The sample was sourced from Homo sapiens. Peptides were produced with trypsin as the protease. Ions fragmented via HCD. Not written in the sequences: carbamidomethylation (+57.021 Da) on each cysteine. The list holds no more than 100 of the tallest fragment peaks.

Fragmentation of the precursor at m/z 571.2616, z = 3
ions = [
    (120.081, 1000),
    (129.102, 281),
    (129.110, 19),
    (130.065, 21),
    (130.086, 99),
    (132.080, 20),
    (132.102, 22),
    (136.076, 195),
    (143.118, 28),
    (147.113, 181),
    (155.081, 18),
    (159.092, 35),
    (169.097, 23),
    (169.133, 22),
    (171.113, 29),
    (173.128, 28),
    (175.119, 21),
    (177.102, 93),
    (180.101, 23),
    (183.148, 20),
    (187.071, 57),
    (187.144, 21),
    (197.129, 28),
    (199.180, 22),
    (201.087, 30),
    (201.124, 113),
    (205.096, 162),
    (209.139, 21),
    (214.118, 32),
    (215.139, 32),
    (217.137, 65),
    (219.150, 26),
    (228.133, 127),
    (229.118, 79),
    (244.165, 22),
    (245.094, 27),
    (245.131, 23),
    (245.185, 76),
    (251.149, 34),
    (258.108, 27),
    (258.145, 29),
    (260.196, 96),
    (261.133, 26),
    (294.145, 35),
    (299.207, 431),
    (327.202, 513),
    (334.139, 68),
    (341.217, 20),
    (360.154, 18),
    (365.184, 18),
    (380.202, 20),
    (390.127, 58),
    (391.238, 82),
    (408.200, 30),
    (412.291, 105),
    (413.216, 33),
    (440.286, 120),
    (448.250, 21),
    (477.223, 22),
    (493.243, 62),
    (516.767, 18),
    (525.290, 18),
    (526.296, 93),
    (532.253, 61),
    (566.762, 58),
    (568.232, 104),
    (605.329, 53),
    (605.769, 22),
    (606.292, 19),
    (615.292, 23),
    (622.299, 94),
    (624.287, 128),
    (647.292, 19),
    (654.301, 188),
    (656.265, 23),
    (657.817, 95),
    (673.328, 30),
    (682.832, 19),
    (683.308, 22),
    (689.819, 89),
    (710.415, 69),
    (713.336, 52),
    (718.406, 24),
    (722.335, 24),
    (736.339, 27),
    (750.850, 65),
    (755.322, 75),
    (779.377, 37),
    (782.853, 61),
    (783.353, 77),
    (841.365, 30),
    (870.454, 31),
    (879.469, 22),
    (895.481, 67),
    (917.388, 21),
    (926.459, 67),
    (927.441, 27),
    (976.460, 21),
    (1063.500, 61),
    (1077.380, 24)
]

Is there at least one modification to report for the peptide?
Yes, specifically oxidation on M6.

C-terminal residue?
Lysine, written K.

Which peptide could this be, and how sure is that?
#1 FGEAPM(+15.99)HFCEVMLK - 99%

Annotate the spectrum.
{"120.081": "immonium F", "129.102": "y1-H2O", "130.086": "y1-NH3", "147.113": "y1", "177.102": "a2", "205.096": "b2", "258.108": "int GEA", "260.196": "y2", "334.139": "b3", "391.238": "y3", "532.253": "y8 2+", "605.769": "y9 2+", "622.299": "y10-CH4SO 2+", "654.301": "y10 2+", "657.817": "y11-CH4SO 2+", "689.819": "y11 2+", "750.850": "y13-CH4SO 2+", "779.377": "y6", "782.853": "y13 2+", "783.353": "y13 2+ isotope", "1063.500": "y8"}